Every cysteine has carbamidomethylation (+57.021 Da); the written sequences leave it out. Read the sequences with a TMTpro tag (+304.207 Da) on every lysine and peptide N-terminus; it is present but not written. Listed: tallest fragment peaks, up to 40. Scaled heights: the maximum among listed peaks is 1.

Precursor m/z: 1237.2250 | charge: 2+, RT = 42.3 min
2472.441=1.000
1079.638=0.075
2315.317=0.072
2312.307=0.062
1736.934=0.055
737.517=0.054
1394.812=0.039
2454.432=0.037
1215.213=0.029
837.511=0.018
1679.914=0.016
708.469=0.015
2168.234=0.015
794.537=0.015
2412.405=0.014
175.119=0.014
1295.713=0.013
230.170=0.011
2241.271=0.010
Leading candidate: KGPSTVTDLEETKR
Posterior probability: 99%
Mods: only the fixed ones
Elemental formula: C89[13C]21H188N22[15N]6O34
Monoisotopic mass: 2472.4369 Da
Precursor error: -0.6 ppm
Neutral mass: 2472.435 Da
Peak labels:
1079.64,y6
1736.93,y13
737.52,b1
1394.81,b8
837.51,y4
1679.91,y12
708.47,y3
794.54,b2
175.12,y1
1295.71,y8

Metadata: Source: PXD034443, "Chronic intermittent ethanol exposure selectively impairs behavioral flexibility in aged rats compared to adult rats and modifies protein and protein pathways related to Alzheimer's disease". Origin (species): Rattus norvegicus. Recorded for this sample: material: hippocampus; time: aged (70 weeks old at start); tmt mix: ethanol gavage and water gavage rats; fraction: 6. Digestion was done with trypsin. The experiment used Q Exactive HF as its mass spectrometer.